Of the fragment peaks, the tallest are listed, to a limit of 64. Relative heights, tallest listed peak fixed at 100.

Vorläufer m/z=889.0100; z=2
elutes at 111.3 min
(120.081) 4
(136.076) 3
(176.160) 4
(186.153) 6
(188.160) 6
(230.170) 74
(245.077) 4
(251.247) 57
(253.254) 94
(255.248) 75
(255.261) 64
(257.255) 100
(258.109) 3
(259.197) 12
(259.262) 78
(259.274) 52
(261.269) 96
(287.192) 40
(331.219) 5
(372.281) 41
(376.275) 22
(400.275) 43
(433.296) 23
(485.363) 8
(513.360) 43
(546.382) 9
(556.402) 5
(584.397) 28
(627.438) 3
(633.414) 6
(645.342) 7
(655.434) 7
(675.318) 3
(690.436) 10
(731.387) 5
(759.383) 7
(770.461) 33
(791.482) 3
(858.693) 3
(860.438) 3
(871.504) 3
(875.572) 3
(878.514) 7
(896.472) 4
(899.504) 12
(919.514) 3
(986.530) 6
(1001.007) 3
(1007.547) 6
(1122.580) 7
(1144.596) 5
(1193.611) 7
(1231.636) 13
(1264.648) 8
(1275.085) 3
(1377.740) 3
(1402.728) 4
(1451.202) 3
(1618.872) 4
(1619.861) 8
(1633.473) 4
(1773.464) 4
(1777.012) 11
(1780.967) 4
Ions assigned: 376.275: y1 +K[TMT6plex], 433.296: y2 +G, 546.382: y3 +I, 633.414: y4 +S, 690.436: y5 +G, 791.482: y6 +T, 878.514: y7 +S, 1007.547: y8 +E, 1122.580: y9 +D, 1193.611: y10 +A, 1264.648: y11 +A, 1377.740: y12 +L, 287.192: b1 +[TMT6plex]-G, 400.275: b2 +I, 513.360: b3 +L, 584.397: b4 +A, 655.434: b5 +A, 770.461: b6 +D, 899.504: b7 +E, 986.530: b8 +S, 1144.596: b10 +TG, 1231.636: b11 +S, 259.197: a1, 372.281: a2, 485.363: a3, 556.402: a4, 627.438: a5, 871.504: a7, 1777.012: precursor, 258.109: int(AAD), 230.170: cleaved tag
Top hit: [TMT6plex]-GILAADESTGSIGK[TMT6plex] [near certain]
Elemental formula: C71[13C]8H135N17[15N]2O26
Bonds covered: 13 of 13
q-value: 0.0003
Observed mass: 1776.005 Da

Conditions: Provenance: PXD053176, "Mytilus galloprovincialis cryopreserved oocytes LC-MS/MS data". organism=Mytilus galloprovincialis. Sample details: material: oocytes; multiplexed conditions: seawater control, DMSO 1.5 M, ethylene glycol 1.5 M, each cryoprotectant with flash freezing or monitored slow freezing; fraction: 4. Enzymatic digestion was performed using trypsin. Spectra were acquired on LTQ Orbitrap Elite.